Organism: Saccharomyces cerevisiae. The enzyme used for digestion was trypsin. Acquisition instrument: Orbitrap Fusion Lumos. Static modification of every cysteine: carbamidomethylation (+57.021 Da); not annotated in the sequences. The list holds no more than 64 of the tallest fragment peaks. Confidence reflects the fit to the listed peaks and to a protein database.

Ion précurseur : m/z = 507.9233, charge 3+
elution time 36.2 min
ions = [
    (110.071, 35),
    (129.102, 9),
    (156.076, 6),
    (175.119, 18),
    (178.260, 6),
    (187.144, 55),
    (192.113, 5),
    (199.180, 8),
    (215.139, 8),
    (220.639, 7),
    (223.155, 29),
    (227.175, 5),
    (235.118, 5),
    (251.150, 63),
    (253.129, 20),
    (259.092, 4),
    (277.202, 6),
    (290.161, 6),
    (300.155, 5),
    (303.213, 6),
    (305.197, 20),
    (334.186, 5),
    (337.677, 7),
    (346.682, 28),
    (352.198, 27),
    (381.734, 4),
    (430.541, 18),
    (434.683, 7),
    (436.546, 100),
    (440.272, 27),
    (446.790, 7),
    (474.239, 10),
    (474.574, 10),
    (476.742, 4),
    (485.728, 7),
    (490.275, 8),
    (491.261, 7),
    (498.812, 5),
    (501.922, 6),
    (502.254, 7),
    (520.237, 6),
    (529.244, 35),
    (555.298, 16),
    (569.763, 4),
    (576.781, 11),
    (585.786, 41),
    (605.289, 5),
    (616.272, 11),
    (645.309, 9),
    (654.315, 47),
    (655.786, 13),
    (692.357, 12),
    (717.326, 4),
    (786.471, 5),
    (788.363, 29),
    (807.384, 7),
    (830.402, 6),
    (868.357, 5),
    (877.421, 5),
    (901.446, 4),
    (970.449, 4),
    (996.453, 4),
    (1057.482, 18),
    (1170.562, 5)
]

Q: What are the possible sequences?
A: {"TLHLSYDHDHKR": "99%"}

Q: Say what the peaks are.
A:
110.071: imm(H)
175.119: y1+
187.144: a2+
215.139: b2+
220.639: y3++
223.155: LH-CO internal
251.150: LH internal
303.213: y2+
334.186: b3-H2O+
337.677: y5-H2O++
346.682: y5++
352.198: b3+
436.546: y10+++
440.272: y3+
474.239: y11+++
474.574: y11+++ isotope
485.728: y7++
501.922: prec-H2O+++
502.254: prec-H2O+++ isotope
520.237: y8-H2O++
529.244: y8++
555.298: y4+
576.781: y9-H2O++
585.786: y9++
645.309: y10-H2O++
654.315: y10++
692.357: y5+
807.384: y6+
830.402: b7+
970.449: y7+
1057.482: y8+
1170.562: y9+